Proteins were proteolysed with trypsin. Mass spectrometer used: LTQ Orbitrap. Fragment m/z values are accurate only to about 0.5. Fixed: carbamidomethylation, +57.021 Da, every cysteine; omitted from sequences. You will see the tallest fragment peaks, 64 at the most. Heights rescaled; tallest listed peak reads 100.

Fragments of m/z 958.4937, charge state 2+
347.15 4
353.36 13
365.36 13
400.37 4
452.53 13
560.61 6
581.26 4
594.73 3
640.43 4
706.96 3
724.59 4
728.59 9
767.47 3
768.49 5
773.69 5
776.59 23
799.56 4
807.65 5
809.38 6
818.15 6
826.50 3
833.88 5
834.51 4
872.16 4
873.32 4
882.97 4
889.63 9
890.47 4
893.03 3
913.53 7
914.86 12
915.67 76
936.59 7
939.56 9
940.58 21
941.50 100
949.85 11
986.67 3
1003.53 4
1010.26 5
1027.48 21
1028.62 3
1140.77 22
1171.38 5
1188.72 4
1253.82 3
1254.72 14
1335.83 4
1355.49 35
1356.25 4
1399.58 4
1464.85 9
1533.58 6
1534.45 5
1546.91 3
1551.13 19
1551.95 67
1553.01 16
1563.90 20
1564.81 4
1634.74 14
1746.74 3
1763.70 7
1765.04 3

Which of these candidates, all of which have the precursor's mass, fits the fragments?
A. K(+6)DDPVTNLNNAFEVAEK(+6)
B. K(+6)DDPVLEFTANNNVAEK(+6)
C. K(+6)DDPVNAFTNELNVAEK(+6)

Option A: K(+6)DDPVTNLNNAFEVAEK(+6). Ion types: b and y; matched: 24 for A, 12 for B and 13 for C.

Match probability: 0.99
Peak labels:
347.15 → b3-H2O
353.36 → y3
365.36 → b3
452.53 → y4
581.26 → y5
728.59 → y6
776.59 → b7
799.56 → y7
889.63 → b8
890.47 → b8 13C
913.53 → y8
949.85 → precursor-H2O++
986.67 → b9-NH3
1003.53 → b9
1027.48 → y9
1028.62 → y9 13C
1140.77 → y10
1188.72 → b11
1254.72 → y11
1335.83 → b12
1355.49 → y12
1464.85 → b13
1546.91 → b14-NH3
1551.95 → y14
1553.01 → y14 13C
1563.90 → b14
1564.81 → b14 13C
1634.74 → b15
1765.04 → y16-NH3